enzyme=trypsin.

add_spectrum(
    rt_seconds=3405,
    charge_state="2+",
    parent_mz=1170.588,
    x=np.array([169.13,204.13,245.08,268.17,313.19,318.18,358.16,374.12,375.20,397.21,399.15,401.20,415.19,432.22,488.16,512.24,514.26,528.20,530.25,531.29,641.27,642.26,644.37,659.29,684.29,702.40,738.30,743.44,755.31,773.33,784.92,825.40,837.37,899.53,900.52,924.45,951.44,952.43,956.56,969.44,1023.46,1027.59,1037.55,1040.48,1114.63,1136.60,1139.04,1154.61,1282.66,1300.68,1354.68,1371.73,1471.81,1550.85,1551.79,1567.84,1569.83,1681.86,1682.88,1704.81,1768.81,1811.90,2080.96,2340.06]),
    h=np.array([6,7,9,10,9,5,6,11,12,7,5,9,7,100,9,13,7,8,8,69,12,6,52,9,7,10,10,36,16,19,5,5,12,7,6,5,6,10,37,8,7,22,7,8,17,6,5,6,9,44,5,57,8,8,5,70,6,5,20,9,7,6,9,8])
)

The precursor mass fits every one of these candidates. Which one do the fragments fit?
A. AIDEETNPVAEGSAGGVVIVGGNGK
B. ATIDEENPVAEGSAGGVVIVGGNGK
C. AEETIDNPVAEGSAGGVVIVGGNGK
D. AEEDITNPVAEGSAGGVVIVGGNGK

B
How many b and y ions match? 19 for A, 21 for B, 19 for C and 19 for D.

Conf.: high
Ion assignments: 204.13 = y2, 245.08 = DE internal, 268.17 = b3-H2O, 313.19 = GGVV internal, 318.18 = y3, 374.12 = DEE internal, 375.20 = y4, 401.20 = b4, 415.19 = y5-NH3, 432.22 = y5, 488.16 = DEEN internal, 512.24 = b5-H2O, 514.26 = y6-NH3, 530.25 = b5, 531.29 = y6, 641.27 = b6-H2O, 644.37 = y7, 659.29 = b6, 743.44 = y8, 755.31 = b7-H2O, 773.33 = b7, 899.53 = y10, 951.44 = b9-H2O, 952.43 = b9-NH3, 956.56 = y11, 969.44 = b9, 1023.46 = b10-NH3, 1027.59 = y12, 1040.48 = b10, 1114.63 = y13, 1154.61 = y14-NH3, 1282.66 = y15-H2O, 1300.68 = y15, 1354.68 = y16-NH3, 1371.73 = y16, 1567.84 = y18, 1681.86 = y19